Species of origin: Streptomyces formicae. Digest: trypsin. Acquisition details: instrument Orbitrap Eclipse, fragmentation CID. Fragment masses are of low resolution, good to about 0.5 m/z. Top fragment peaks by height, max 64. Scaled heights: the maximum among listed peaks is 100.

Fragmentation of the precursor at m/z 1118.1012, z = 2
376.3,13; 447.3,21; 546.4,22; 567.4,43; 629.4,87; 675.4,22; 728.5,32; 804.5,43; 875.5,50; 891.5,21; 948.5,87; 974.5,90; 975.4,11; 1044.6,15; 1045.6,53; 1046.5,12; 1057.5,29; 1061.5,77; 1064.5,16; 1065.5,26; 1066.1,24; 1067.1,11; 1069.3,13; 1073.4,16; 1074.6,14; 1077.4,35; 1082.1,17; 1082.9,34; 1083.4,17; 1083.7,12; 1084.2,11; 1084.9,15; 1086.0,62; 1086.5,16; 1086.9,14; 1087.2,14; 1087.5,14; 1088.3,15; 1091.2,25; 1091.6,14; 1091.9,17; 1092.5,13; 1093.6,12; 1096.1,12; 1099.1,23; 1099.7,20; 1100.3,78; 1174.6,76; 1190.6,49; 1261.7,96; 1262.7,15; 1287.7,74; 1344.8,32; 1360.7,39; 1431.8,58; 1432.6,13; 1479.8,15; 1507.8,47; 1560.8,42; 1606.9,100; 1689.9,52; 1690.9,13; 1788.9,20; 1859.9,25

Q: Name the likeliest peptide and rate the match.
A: [TMTpro]-AAVEEAVAELGYVPNTAAR 0.99

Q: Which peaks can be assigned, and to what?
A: y6 = 629.4; y7 = 728.5; y8 = 891.5; y9 = 948.5; y10 = 1061.5; y11 = 1190.6; y12 = 1261.7; y13 = 1360.7; y14 = 1431.8; y15 = 1560.8; y16 = 1689.9; y17 = 1788.9; y18 = 1859.9; b1 = 376.3; b2 = 447.3; b3 = 546.4; b4 = 675.4; b5 = 804.5; b6 = 875.5; b7 = 974.5; b8 = 1045.6; b9 = 1174.6; b10 = 1287.7; b11 = 1344.8; b12 = 1507.8; b13 = 1606.9; y10-NH3 = 1044.6; a12 = 1479.8; b7 13C = 975.4; b8 13C = 1046.5; y12 13C = 1262.7; y16 13C = 1690.9

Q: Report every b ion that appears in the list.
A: b1, b2, b3, b4, b5, b6, b7, b8, b9, b10, b11, b12 and b13.

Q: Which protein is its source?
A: LacI-family transcriptional regulatory protein (KY5_2939c, A0A291Q8Z0), residues 46 to 64.

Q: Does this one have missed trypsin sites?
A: None.